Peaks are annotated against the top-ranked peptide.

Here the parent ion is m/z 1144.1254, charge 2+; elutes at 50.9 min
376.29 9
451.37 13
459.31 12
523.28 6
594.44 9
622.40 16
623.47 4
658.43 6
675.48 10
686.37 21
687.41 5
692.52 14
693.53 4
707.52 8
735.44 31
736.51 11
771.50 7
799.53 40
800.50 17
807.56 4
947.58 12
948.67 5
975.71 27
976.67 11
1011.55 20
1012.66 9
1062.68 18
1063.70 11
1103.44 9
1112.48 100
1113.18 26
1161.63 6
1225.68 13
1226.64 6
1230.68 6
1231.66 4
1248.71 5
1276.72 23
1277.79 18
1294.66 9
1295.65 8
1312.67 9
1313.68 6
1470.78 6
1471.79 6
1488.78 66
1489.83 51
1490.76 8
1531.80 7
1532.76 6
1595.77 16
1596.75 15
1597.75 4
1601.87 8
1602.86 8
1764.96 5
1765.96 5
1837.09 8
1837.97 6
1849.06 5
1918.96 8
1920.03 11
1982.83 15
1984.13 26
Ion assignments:
| m/z | ion |
|---|---|
| 451.37 | y1 |
| 692.52 | y3 |
| 807.56 | y4 |
| 975.71 | y6 |
| 1062.68 | y7 |
| 1276.72 | y9 |
| 1488.78 | y11 |
| 1601.87 | y12 |
| 1764.96 | y13 |
| 376.29 | b1 |
| 523.28 | b2 |
| 686.37 | b3 |
| 799.53 | b4 |
| 1011.55 | b6 |
| 1112.48 | b7 |
| 1225.68 | b8 |
| 1312.67 | b9 |
| 1595.77 | b12 |
| 1837.09 | b14 |
| 675.48 | y3-NH3 |
| 1470.78 | y11-H2O |
| 947.58 | y14-H2O(2+) |
| 1294.66 | b9-H2O |
| 658.43 | a3 |
| 771.50 | a4 |
| 687.41 | b3 iso1 |
| 693.53 | y3 iso1 |
| 800.50 | b4 iso1 |
| 976.67 | y6 iso1 |
| 1012.66 | b6 iso1 |
| 1063.70 | y7 iso1 |
| 1226.64 | b8 iso1 |
| 1277.79 | y9 iso1 |
| 1295.65 | b9-H2O iso1 |
| 1313.68 | b9 iso1 |
| 1489.83 | y11 iso1 |
| 1596.75 | b12 iso1 |
| 1602.86 | y12 iso1 |
| 1765.96 | y13 iso1 |
| 1837.97 | b14 iso1 |
Sequence: (+304.21)-AM(+15.99)YLPDTLSPADQLK(+304.21)
Estimated confidence: 0.99
Modified residues: an iTRAQ 8-plex tag on the N-terminus, oxidation on M2 and an iTRAQ 8-plex tag on K15; Chemical formula: C88[13C]14H167N23[15N]2O31S; Monoisotopic mass: 2286.2391 Da; Precursor mass error: -1.2 ppm; Matched intensity: 72%; Cleavages seen: 11 of 14; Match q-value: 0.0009; Order not fixed by the main ion series: P5-D6, P10-A11, Q13-L14

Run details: The sample was obtained from Rattus rattus. Recorded for this sample: material: INS-1E insulinoma cells; strain: INS-1E. The digest was prepared with trypsin. Fragmentation: CID; instrument: LTQ Orbitrap Velos. Fragment masses are of low resolution, good to about 0.5 m/z.